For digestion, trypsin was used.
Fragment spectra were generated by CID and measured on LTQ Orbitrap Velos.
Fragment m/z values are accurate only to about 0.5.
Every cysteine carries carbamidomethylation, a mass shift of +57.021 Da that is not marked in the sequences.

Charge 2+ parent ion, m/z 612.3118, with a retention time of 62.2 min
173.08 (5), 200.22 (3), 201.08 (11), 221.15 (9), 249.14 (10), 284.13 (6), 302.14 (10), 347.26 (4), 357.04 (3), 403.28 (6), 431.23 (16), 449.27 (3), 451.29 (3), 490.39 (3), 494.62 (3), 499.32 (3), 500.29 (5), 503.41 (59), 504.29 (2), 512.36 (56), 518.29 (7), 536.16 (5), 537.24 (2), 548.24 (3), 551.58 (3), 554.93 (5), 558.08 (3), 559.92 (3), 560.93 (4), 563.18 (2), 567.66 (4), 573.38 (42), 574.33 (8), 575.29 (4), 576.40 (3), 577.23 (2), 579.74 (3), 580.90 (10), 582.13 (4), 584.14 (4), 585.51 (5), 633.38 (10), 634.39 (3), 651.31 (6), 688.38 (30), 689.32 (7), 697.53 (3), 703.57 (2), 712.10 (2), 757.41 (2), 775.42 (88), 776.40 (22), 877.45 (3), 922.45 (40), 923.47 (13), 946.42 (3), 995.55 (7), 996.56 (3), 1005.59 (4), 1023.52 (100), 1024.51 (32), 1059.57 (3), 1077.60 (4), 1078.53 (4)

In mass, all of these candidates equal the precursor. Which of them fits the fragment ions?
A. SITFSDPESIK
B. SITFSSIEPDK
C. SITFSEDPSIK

A - SITFSDPESIK. Tally of matched b and y ions: 14 for A, 10 for B and 12 for C.

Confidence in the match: 99%
Peak labels: a2 173.08, b2 201.08, b3-H2O 284.13, b3 302.14, y3 347.26, b4-H2O 431.23, b4 449.27, y9-H2O²⁺ 503.41, y9²⁺ 512.36, b5-H2O 518.29, y5 573.38, y5 iso1 574.33, b6-H2O 633.38, b6-H2O iso1 634.39, b6 651.31, y6 688.38, y6 iso1 689.32, y7-H2O 757.41, y7 775.42, y7 iso1 776.40, b8 877.45, y8 922.45, y8 iso1 923.47, b9-H2O 946.42, y9-H2O 1005.59, y9 1023.52, y9 iso1 1024.51, b10-H2O 1059.57, b10 1077.60